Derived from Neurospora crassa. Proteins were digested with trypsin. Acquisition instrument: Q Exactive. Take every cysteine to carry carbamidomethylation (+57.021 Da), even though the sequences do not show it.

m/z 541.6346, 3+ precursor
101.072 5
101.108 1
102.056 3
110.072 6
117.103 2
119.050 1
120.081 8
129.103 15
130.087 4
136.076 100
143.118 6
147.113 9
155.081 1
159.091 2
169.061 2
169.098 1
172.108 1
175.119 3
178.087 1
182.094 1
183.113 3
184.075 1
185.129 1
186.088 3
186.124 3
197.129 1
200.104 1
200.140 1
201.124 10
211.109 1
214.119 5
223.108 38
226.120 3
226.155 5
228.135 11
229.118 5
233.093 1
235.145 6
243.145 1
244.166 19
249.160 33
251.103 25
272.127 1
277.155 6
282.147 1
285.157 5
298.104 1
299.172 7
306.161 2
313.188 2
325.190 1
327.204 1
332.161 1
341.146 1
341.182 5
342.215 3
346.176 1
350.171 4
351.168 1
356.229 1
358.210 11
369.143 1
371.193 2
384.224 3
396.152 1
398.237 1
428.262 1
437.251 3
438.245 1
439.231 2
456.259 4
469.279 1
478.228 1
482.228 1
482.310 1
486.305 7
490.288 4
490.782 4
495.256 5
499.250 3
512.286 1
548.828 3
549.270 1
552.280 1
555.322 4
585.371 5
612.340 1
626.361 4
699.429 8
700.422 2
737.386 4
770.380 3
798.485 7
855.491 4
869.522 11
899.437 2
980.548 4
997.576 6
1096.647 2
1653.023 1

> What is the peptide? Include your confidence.
LYSYVQAVNVKNPK (confidence 99%)

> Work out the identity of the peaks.
147.113  y1
244.166  y2
358.210  y3
486.305  y4
585.371  y5
798.485  y7
869.522  y8
997.576  y9
1096.647  y10
548.828  y10++
277.155  b2
129.103  y1-H2O
130.087  y1-NH3
226.155  y2-H2O
341.182  y3-NH3
469.279  y4-NH3
235.145  y4-NH3++
980.548  y9-NH3
490.782  y9-NH3++
346.176  b3-H2O
249.160  a2
172.108  internal QA-CO
186.124  internal VN-CO
200.104  internal QA
200.140  internal VQ-CO
214.119  internal VN
223.108  internal YS-CO
228.135  internal VQ
233.093  internal YS-H2O
243.145  internal KN
251.103  internal YS
285.157  internal AVN
299.172  internal VQA
313.188  internal VNV
332.161  internal SYV-H2O
342.215  internal NVK
350.171  internal SYV
384.224  internal AVNV
398.237  internal VQAV
456.259  internal NVKN
478.228  internal SYVQ
101.072  Imm-Q
101.108  Imm-K
136.076  Imm-Y

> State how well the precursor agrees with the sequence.
The theoretical value, m/z 541.6349, yields a relative error of -0.5 ppm.